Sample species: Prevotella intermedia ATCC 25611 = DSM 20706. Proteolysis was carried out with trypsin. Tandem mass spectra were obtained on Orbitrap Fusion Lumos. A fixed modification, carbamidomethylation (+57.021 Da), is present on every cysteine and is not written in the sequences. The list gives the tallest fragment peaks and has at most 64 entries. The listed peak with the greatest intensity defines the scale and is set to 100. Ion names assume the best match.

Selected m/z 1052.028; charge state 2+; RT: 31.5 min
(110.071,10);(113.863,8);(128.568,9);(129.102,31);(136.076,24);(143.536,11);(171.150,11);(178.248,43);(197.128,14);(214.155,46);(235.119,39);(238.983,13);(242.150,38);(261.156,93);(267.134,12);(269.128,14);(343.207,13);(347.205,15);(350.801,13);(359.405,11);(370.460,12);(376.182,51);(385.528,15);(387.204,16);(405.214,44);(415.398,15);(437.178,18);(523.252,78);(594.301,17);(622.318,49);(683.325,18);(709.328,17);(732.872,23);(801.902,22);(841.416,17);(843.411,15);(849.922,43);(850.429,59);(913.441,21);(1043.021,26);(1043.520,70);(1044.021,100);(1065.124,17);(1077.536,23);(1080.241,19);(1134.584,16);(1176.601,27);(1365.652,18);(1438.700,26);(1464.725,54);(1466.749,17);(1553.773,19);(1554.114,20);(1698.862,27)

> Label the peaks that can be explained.
y2 261.156; y3 376.182; y4 523.252; y5 622.318; y7 850.429; y10 1134.584; y13 1464.725; y13++ 732.872; y15 1698.862; y15++ 849.922; b2 242.150; b3 405.214; y1-H2O 129.102; y15-NH3++ 841.416; b3-H2O 387.204; b6-NH3 709.328; b12-NH3 1365.652; b12-NH3++ 683.325; b16-NH3++ 913.441; a2 214.155; precursor-H2O++ 1043.021; precursor-NH3++ 1043.520; int(PH) 235.119; int(PHSD) 437.178; imm. H 110.071; imm. Y 136.076; precursor-NH3++ iso1 1044.021

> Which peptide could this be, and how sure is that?
* QLYPHSDKGNIEVVFDNK (prob. 99%)